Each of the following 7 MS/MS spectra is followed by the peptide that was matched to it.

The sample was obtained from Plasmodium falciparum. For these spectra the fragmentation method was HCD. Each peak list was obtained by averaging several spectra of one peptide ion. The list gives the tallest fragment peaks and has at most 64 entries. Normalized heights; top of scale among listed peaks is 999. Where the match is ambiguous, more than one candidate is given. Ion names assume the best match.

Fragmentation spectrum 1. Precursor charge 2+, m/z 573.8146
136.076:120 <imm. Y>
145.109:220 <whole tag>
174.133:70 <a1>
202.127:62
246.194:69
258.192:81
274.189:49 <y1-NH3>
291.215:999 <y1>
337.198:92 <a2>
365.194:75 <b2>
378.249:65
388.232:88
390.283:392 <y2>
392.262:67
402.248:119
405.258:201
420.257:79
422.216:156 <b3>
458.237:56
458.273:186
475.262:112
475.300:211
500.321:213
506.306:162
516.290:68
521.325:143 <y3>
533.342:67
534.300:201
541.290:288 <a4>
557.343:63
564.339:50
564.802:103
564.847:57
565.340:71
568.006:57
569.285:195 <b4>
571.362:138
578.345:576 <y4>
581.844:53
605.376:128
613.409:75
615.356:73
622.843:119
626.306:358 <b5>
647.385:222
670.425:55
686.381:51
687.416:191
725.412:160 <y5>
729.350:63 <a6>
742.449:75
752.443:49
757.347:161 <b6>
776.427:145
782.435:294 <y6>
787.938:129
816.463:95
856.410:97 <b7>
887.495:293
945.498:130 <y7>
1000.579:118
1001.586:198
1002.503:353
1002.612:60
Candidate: [+144.1021]-GYGFGMVK[+144.1021] (confident)
Molecular formula: C48[13C]6H83N11[15N]2O12S; Matched intensity: 47%; Backbone bonds with an ion: 7 of 7

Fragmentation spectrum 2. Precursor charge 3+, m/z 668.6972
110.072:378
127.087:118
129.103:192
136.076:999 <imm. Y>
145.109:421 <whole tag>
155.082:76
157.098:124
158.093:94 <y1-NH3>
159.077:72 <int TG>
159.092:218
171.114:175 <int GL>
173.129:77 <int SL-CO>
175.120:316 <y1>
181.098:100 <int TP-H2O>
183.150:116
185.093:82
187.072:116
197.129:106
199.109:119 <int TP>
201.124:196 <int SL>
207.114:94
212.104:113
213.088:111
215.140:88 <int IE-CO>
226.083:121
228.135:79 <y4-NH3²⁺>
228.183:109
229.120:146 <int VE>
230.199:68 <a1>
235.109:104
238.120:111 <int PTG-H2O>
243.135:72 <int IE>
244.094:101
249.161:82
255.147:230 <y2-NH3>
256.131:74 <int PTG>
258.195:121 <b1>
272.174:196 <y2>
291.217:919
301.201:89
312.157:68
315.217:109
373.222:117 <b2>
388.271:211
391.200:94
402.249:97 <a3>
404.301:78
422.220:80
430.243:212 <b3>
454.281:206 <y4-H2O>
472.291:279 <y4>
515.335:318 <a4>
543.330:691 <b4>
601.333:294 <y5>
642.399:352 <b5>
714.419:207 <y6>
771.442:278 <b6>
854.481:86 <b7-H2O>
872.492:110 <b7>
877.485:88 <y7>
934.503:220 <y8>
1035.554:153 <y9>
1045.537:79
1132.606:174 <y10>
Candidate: [+144.1021]-LDGLVETPTGYIESLPR (confident)
Molecular formula: C87[13C]3H146N21[15N]O29; Matched intensity: 65%; Backbone bonds with an ion: 15 of 16

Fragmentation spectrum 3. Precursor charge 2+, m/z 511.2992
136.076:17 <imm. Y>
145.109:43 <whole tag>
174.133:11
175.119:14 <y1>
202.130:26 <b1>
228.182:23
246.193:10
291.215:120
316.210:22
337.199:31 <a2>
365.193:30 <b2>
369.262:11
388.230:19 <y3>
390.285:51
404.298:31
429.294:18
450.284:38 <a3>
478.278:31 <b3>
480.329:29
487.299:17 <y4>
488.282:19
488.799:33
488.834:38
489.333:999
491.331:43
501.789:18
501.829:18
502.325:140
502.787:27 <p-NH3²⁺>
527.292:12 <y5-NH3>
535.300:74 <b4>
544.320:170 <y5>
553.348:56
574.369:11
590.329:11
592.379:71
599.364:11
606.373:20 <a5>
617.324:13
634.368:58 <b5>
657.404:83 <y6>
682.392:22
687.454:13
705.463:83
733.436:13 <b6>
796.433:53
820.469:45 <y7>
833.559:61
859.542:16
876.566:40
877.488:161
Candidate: [+144.1021]-GYIGVVNR (confident)
Molecular formula: C43[13C]3H76N13[15N]O12; Matched intensity: 25%; Backbone bonds with an ion: 7 of 7

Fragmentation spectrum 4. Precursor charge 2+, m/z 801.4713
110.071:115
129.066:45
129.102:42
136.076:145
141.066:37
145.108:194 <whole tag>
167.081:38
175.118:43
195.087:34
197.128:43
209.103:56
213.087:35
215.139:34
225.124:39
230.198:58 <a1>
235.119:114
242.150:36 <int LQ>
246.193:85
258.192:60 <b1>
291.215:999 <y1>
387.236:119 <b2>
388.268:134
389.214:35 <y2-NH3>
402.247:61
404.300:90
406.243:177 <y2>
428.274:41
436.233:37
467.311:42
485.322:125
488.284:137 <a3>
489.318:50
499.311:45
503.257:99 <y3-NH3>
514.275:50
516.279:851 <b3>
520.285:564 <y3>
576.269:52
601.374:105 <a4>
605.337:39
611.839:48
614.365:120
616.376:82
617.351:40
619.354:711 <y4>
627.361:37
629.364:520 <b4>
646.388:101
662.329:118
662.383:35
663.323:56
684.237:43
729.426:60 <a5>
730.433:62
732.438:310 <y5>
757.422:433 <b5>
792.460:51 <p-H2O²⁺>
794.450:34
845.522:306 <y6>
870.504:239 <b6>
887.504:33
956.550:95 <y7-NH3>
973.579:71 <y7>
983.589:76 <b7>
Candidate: [+144.1021]-IEELQLIVNDK[+144.1021] (confident)
Molecular formula: C66[13C]6H124N16[15N]2O22; Matched intensity: 72%; Backbone bonds with an ion: 10 of 10

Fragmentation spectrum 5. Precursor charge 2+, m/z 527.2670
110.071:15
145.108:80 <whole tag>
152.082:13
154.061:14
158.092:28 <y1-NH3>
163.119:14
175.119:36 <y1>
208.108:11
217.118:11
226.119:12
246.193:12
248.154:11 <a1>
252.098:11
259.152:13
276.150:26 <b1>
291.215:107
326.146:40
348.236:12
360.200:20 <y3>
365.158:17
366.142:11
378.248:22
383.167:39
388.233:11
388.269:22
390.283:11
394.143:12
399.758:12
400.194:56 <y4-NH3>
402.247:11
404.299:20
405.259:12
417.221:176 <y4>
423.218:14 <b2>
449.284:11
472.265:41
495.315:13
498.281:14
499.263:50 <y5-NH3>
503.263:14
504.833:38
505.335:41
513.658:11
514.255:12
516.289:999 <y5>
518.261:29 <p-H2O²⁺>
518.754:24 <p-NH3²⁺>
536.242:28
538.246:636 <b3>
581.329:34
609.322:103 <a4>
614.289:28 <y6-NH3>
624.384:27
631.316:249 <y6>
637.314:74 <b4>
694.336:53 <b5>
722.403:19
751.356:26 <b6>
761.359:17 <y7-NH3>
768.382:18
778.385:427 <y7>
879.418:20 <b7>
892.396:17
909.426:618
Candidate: [+144.1021]-MFDVGGQR (confident)
Molecular formula: C42[13C]3H72N13[15N]O13S; Matched intensity: 69%; Backbone bonds with an ion: 7 of 7

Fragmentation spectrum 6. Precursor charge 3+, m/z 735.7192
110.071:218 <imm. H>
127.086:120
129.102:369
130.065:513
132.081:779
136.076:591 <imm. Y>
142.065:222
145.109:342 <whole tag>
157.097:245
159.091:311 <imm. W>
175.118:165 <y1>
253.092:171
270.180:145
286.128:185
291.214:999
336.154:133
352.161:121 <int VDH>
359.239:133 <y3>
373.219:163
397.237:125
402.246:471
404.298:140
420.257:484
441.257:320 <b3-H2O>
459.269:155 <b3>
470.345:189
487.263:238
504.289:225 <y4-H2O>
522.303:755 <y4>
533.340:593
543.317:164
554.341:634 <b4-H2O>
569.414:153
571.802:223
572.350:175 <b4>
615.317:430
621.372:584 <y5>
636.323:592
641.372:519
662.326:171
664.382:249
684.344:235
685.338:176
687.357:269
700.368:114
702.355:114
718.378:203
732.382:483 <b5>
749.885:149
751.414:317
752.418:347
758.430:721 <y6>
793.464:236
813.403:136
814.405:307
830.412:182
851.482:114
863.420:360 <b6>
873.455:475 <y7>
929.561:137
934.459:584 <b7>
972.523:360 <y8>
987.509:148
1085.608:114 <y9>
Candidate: [+144.1021]-LNSLC[+57.0215]MAWLVDHVYAIR (confident)
Molecular formula: C97[13C]3H157N26[15N]O25S2; Matched intensity: 40%; Backbone bonds with an ion: 13 of 16

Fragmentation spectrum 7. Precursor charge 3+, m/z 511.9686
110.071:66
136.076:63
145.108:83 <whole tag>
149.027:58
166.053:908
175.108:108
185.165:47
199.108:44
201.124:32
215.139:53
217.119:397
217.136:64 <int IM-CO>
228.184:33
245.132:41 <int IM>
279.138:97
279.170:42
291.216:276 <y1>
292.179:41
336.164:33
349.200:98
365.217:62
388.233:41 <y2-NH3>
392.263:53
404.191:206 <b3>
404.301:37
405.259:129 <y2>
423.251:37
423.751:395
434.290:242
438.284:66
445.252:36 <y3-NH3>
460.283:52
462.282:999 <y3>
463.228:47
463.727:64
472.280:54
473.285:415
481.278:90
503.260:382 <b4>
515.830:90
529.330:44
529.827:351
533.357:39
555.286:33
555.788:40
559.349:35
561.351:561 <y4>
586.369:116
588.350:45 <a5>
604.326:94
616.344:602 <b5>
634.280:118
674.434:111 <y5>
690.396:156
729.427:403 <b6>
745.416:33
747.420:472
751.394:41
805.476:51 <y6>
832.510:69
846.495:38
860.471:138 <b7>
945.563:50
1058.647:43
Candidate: [+144.1021]-GSDVIIMLVGNK[+144.1021] (confident)
Molecular formula: C62[13C]6H120N16[15N]2O19S; Matched intensity: 43%; Backbone bonds with an ion: 9 of 11